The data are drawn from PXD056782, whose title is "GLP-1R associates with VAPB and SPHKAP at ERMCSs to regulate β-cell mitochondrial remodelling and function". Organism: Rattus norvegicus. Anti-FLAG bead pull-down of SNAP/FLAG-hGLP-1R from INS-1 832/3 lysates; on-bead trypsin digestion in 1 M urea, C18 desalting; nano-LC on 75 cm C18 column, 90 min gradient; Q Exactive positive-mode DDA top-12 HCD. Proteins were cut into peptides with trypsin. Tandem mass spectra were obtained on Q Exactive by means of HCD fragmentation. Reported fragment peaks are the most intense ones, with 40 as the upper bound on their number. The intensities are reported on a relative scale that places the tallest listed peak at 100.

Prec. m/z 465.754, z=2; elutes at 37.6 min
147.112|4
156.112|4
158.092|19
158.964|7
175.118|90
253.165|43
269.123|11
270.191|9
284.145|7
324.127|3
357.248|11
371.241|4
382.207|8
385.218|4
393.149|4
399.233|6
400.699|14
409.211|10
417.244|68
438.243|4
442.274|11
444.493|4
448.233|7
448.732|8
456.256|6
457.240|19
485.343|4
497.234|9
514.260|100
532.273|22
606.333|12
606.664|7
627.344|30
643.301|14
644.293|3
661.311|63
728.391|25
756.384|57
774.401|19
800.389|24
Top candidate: LREDLER
Confidence: probable
Molecular formula: C38H67N13O14
Share of listed intensity explained: 82%
Bonds covered: 6 of 6
Residues whose order the peaks leave open: none
Ion assignments:
147.112|4 <?>
156.112|4 <?>
158.092|19 <y1-NH3>
158.964|7 <?>
175.118|90 <y1>
253.165|43 <b2-NH3>
269.123|11 <?>
270.191|9 <b2>
284.145|7 <?>
324.127|3 <?>
357.248|11 <?>
371.241|4 <a3>
382.207|8 <b3-NH3>
385.218|4 <?>
393.149|4 <?>
399.233|6 <b3>
400.699|14 <y6-NH3^2>
409.211|10 <y6^2>
417.244|68 <y3>
438.243|4 <?>
442.274|11 <?>
444.493|4 <?>
448.233|7 <?>
448.732|8 <?>
456.256|6 <?>
457.240|19 <parent-NH3^2>
485.343|4 <?>
497.234|9 <b4-NH3>
514.260|100 <b4>
532.273|22 <y4>
606.333|12 <?>
606.664|7 <?>
627.344|30 <b5>
643.301|14 <y5-H2O>
644.293|3 <?>
661.311|63 <y5>
728.391|25 <a6>
756.384|57 <b6>
774.401|19 <?>
800.389|24 <y6-NH3>